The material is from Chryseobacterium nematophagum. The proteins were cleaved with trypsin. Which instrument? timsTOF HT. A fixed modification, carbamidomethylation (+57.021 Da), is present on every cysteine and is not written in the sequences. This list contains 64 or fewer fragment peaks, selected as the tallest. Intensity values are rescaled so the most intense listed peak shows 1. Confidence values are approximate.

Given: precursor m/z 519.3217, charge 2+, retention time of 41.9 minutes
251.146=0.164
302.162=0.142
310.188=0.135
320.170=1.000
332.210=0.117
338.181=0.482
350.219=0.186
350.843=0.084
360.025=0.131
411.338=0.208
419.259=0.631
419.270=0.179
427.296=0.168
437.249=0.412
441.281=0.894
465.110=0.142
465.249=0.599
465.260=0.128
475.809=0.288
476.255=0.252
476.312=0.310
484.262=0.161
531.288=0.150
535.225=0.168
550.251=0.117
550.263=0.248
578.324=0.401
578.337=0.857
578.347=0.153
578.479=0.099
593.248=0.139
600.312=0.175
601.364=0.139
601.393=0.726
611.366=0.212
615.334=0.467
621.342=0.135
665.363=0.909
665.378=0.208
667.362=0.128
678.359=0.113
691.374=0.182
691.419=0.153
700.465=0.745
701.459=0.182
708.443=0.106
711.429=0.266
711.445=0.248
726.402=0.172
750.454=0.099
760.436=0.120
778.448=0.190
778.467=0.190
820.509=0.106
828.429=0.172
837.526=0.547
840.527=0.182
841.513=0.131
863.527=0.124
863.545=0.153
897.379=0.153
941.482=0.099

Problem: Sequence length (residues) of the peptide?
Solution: It has 9 residues.

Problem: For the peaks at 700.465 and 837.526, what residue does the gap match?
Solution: The gap equals 137.061 and corresponds to histidine (H), which has a residue mass of 137.059.

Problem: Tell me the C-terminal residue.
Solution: K, lysine.

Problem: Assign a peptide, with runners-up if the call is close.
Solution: SLHVIDLIK
Conf.: almost certain, 99%

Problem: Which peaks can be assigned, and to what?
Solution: {"y5": 601.393, "y6 +V": 700.465, "y7 +H": 837.526, "y7++": 419.259, "y8++ +L": 475.809, "b3 +SLH": 338.181, "b4 +V": 437.249, "b6 +ID": 665.363, "b7 +L": 778.448, "y7-NH3": 820.509, "b3-H2O": 320.170, "b7-H2O": 760.436, "a3": 310.188, "a7": 750.454, "int(LHV)": 350.219, "int(HVID)": 465.249, "y8++ M+1": 476.312}

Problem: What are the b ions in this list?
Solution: b3, b4, b6 and b7.